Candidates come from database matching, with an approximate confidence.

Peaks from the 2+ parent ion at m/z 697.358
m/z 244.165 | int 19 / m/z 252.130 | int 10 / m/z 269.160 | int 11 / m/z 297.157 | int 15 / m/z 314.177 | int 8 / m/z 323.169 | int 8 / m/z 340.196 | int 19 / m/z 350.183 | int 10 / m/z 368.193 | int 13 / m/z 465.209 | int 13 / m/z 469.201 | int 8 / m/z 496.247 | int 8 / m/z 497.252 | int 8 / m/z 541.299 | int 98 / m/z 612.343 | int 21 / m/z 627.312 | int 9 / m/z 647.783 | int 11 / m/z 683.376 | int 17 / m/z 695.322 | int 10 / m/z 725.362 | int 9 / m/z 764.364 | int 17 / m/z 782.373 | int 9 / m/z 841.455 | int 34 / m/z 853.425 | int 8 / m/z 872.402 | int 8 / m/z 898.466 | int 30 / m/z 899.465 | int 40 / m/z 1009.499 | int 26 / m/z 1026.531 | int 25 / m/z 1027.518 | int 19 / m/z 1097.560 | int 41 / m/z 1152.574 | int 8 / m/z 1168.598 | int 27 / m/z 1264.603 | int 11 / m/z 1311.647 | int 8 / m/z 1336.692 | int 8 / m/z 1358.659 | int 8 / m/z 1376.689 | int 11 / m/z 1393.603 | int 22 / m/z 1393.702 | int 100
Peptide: GPAAAQGSAAAPAEPK
Match probability: 99%
Not ruled out: nothing close
Elemental formula: C59H96N18O21
Monoisotopic mass: 1392.6997 Da
Intensity explained: 58%
Bond coverage: 10 of 15
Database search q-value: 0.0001
Protein: Ubiquilin-2 (UBQLN2, Q9UHD9)
Protein positions: 16-31
Taxon: Homo sapiens
Order not fixed by the main ion series: P2-A3, S8-A9, P12-E14, P15-K16
Peaks accounted for: y5 at 541.299, y12 at 1097.560, y9 at 841.455, y10 at 898.466, y13 at 1168.598, y11-NH3 at 1009.499, y11 at 1026.531, y6 at 612.343, a5 at 340.196, y2 at 244.165, y7 at 683.376, b10-H2O at 764.364, b4 at 297.157, b5 at 368.193, a4 at 269.160, b5-H2O at 350.183, b10 at 782.373, y15 at 1336.692, b11 at 853.425, b6 at 496.247

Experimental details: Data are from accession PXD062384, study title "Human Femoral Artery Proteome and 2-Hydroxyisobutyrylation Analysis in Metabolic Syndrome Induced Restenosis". Source organism: Homo sapiens. Protease for the digest: trypsin. MS used: timsTOF Pro. Processing: isotope clusters collapsed and converted to charge 1; other peaks left as measured.